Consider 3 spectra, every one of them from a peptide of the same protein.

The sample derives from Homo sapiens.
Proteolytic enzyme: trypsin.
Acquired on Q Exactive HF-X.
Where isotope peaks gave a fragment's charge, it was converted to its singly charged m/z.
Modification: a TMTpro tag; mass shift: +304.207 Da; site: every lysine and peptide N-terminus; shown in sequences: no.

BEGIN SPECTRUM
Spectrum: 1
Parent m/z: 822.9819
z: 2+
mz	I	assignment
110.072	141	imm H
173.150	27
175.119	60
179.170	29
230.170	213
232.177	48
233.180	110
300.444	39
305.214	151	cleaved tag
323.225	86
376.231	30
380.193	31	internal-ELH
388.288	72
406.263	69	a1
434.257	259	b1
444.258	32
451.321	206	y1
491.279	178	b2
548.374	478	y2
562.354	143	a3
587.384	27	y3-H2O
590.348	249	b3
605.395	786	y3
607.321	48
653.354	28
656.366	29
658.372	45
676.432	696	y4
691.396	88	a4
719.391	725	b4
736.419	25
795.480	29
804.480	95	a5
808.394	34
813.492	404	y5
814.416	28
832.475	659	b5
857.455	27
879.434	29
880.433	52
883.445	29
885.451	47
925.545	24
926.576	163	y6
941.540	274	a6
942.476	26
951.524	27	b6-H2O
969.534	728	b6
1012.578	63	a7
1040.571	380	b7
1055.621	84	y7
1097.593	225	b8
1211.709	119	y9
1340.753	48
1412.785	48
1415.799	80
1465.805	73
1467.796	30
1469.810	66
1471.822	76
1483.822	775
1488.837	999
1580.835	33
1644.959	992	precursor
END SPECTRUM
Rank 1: EGVELHAGPK
Conf.: very high

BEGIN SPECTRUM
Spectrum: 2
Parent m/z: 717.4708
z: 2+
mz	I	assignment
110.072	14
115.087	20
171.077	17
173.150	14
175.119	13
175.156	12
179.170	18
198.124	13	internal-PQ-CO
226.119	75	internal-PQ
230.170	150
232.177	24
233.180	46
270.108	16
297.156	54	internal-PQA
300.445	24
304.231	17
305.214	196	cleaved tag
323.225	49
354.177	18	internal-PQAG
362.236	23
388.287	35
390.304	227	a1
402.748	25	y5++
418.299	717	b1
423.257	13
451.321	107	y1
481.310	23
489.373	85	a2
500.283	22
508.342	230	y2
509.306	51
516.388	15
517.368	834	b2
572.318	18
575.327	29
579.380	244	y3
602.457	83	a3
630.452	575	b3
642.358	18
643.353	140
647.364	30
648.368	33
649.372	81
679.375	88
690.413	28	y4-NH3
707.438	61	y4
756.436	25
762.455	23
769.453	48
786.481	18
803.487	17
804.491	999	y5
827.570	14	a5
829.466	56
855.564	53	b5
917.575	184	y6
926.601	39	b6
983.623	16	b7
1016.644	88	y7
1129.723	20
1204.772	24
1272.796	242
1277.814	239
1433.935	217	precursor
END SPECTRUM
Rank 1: LVLPQAGK
Conf.: very high

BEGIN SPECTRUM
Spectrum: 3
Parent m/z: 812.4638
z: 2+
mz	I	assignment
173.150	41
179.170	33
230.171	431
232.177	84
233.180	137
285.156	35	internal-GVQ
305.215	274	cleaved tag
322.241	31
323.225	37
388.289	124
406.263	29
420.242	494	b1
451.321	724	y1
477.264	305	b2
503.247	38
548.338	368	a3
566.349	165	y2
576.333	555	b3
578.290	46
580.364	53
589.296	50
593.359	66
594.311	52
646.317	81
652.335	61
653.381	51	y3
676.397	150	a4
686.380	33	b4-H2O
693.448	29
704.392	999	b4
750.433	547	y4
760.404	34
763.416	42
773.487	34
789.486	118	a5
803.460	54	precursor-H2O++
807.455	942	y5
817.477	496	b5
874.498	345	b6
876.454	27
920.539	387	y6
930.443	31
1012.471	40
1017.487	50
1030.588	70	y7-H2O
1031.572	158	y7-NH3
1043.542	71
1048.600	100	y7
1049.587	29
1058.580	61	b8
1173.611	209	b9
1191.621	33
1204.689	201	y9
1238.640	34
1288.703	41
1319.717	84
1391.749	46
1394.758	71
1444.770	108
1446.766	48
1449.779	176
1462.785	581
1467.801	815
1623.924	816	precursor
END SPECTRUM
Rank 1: DGVQLGPSDK
Conf.: very high

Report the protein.
Obscurin (OBSCN, Q5VST9).